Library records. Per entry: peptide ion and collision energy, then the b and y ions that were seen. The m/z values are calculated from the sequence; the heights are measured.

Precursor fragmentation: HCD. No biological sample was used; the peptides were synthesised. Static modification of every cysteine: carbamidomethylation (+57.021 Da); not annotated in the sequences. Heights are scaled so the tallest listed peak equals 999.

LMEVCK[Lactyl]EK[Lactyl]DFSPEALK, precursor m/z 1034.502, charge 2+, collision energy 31
374.174: 999 <b_3>
557.329: 714 <y_5>
245.132: 548 <b_2>
1106.573: 488 <y_9>
906.457: 458 <y_8>
1235.615: 411 <y_10>
473.243: 348 <b_4>
644.361: 313 <y_6>
147.113: 306 <y_1>
260.197: 208 <y_2>
331.234: 200 <y_3>
791.430: 200 <y_7>
1435.731: 189 <y_11>
804.868: 130 <b_12^2>
833.390: 130 <b_6>
718.369: 103 <y_11^2>
460.277: 54 <y_4>
962.432: 48 <b_7>
977.960: 39 <y_15^2>
1921.892: 17 <b_15>
1694.831: 9 <y_13>
618.311: 8 <y_10^2>

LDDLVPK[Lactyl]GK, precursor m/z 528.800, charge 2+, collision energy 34
501.303: 999 <y_4>
147.113: 899 <y_1>
344.145: 347 <b_3>
229.118: 229 <b_2>
600.372: 220 <y_5>
251.155: 203 <y_4^2>
828.483: 151 <y_7>
556.298: 138 <b_5>
404.250: 113 <y_3>
943.509: 112 <y_8>
713.456: 83 <y_6>
204.134: 56 <y_2>

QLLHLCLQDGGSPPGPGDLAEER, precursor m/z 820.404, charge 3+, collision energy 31
569.280: 999 <y_11^2>
1040.501: 266 <y_10>
1137.553: 172 <y_11>
520.754: 138 <y_10^2>
943.448: 126 <y_9>
304.162: 117 <y_2>
175.119: 92 <y_1>
472.228: 79 <y_9^2>
1322.652: 68 <b_12>
242.150: 67 <b_2>
617.325: 67 <y_5>
561.292: 61 <b_9^2>
886.427: 58 <y_8>
443.717: 57 <y_8^2>
605.377: 52 <b_5>
878.492: 46 <b_7>
1006.550: 40 <b_8>
1235.620: 38 <b_11>
765.408: 27 <b_6>
433.204: 20 <y_3>
612.796: 19 <y_12^2>
492.293: 15 <b_4>
1224.585: 12 <y_12>
1121.577: 11 <b_9>
503.779: 11 <b_8^2>
618.314: 9 <b_11^2>
217.106: 8 <y_3^2>
355.234: 8 <b_3>
1078.526: 7 <b_21^2>
641.307: 7 <y_13^2>
1338.628: 6 <y_14>
1453.655: 6 <y_15>
789.374: 6 <y_7>
395.190: 5 <y_7^2>
303.192: 5 <b_5^2>
439.749: 5 <b_7^2>
504.241: 4 <y_4>
978.486: 3 <b_19^2>
1178.599: 3 <b_10>
787.393: 2 <b_15^2>

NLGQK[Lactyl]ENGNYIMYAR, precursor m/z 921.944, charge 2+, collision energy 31
228.134: 999 <b_2>
1101.515: 915 <y_9>
1230.557: 907 <y_10>
540.260: 847 <y_4>
409.219: 785 <y_3>
1430.673: 613 <y_11>
987.472: 532 <y_8>
175.119: 516 <y_1>
246.156: 429 <y_2>
1615.753: 378 <y_13>
653.344: 330 <y_5>
816.407: 315 <y_6>
285.156: 304 <b_3>
413.214: 206 <b_4>
613.330: 166 <b_5>
913.437: 121 <b_8>
930.450: 99 <y_7>
457.222: 87 <b_8^2>
1558.732: 50 <y_12>
856.416: 41 <b_7>
742.373: 40 <b_6>
779.870: 34 <y_12^2>
494.239: 27 <y_8^2>
799.369: 23 <b_13^2>
808.380: 18 <y_13^2>
514.244: 14 <b_9^2>
1434.668: 9 <b_12>
1303.628: 8 <b_11>

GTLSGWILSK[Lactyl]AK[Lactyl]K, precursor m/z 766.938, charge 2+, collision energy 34
818.498: 999 <y_6>
931.582: 869 <y_7>
705.414: 727 <y_5>
1261.715: 517 <y_10>
1174.683: 489 <y_9>
347.229: 382 <y_2>
418.266: 356 <y_3>
1117.662: 286 <y_8>
618.382: 271 <y_4>
359.193: 185 <b_4>
147.113: 161 <y_1>
272.160: 140 <b_3>
159.076: 119 <b_2>
602.293: 65 <b_6>
715.377: 58 <b_7>
1374.799: 49 <y_11>
1115.609: 26 <b_10>
915.493: 25 <b_9>
558.308: 16 <b_10^2>

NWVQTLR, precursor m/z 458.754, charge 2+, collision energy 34
616.378: 999 <y_5>
517.309: 502 <y_4>
175.119: 265 <y_1>
389.251: 129 <y_3>
301.130: 54 <b_2>
288.203: 48 <y_2>
802.457: 45 <y_6>
400.198: 43 <b_3>

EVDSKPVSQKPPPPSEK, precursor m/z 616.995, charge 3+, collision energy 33
751.398: 999 <y_7>
376.203: 542 <y_7^2>
654.346: 353 <y_6>
557.293: 348 <y_5>
645.856: 173 <y_12^2>
810.933: 145 <y_15^2>
327.676: 113 <y_6^2>
147.113: 102 <y_1>
1290.705: 87 <y_12>
879.493: 73 <y_8>
229.118: 71 <b_2>
753.420: 67 <y_14^2>
276.155: 46 <y_2>

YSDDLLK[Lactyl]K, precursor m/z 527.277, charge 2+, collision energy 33
890.483: 999 <y_7>
147.113: 662 <y_1>
347.229: 662 <y_2>
803.451: 583 <y_6>
460.313: 324 <y_3>
573.397: 234 <y_4>
454.224: 222 <b_7^2>
251.103: 217 <b_2>
688.424: 214 <y_5>

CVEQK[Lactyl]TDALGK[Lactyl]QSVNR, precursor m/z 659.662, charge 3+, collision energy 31
860.458: 999 <y_7>
603.321: 721 <y_5>
175.119: 701 <y_1>
475.262: 489 <y_4>
402.222: 300 <y_6^2>
803.437: 238 <y_6>
289.162: 192 <y_2>
973.543: 182 <y_8>
388.230: 145 <y_3>
430.733: 119 <y_7^2>
1159.607: 115 <y_10>
487.275: 108 <y_8^2>
302.164: 57 <y_5^2>
1044.580: 57 <y_9>
409.689: 48 <b_6^2>
260.106: 41 <b_2>
1260.654: 32 <y_11>
818.371: 25 <b_6>
751.861: 23 <b_12^2>
389.149: 18 <b_3>
901.933: 16 <b_15^2>
630.831: 13 <y_11^2>
559.263: 13 <b_9^2>
1174.541: 7 <b_10>

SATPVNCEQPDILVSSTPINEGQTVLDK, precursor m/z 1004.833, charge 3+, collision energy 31
1213.642: 999 <y_11>
987.420: 690 <b_9>
607.325: 680 <y_11^2>
375.224: 331 <y_3>
456.245: 240 <b_5>
159.076: 212 <b_2>
260.124: 188 <b_3>
1488.754: 171 <y_14>
262.140: 154 <y_2>
859.361: 152 <b_8>
1427.711: 149 <y_26^2>
1003.505: 140 <y_9>
1314.690: 133 <y_12>
760.420: 130 <y_7>
147.113: 127 <y_1>
730.319: 126 <b_7>
357.177: 117 <b_4>
1401.722: 111 <y_13>
570.288: 96 <b_6>
1116.589: 87 <y_10>
575.340: 87 <y_5>
1312.584: 85 <b_12>
502.256: 84 <y_9^2>
474.292: 67 <y_4>
1425.668: 66 <b_13>
1587.822: 56 <y_15>
1199.500: 55 <b_11>
1524.736: 46 <b_14>
657.849: 35 <y_12^2>
1611.768: 33 <b_15>
1222.105: 14 <y_22^2>
965.012: 7 <y_18^2>

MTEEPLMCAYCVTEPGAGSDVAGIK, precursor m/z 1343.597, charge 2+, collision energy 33
971.516: 999 <y_11>
1201.606: 243 <y_13>
487.324: 150 <y_5>
746.404: 135 <y_8>
1460.705: 126 <y_15>
388.255: 123 <y_4>
147.113: 78 <y_1>
1623.768: 76 <y_16>
1100.558: 71 <y_12>
602.351: 70 <y_6>
317.218: 70 <y_3>
491.181: 62 <b_4>
1854.836: 59 <y_18>
874.463: 59 <y_10>
817.441: 52 <y_9>
701.317: 47 <b_6>
832.358: 47 <b_7>
1694.805: 46 <y_17>
233.095: 42 <b_2>
992.389: 34 <b_8>
1985.877: 34 <y_19>
689.383: 33 <y_7>
588.233: 31 <b_5>
362.138: 27 <b_3>
1226.489: 21 <b_10>

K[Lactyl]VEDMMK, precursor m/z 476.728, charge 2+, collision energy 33
653.263: 999 <y_5>
752.332: 606 <y_6>
147.113: 437 <y_1>
278.153: 395 <y_2>
409.194: 357 <y_3>
544.261: 267 <b_4>
524.221: 226 <y_4>
300.192: 201 <b_2>
429.234: 87 <b_3>
675.302: 49 <b_5>

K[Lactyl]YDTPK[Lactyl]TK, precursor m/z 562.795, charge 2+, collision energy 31
761.404: 999 <y_6>
545.329: 725 <y_4>
924.467: 480 <y_7>
646.377: 340 <y_5>
364.187: 246 <b_2>
479.214: 237 <b_3>
248.160: 143 <y_2>
147.113: 128 <y_1>
448.277: 91 <y_3>
580.261: 71 <b_4>
677.314: 25 <b_5>
462.737: 5 <y_7^2>
273.168: 4 <y_4^2>
877.430: 3 <b_6>
978.478: 3 <b_7>
489.743: 1 <b_7^2>
439.219: 1 <b_6^2>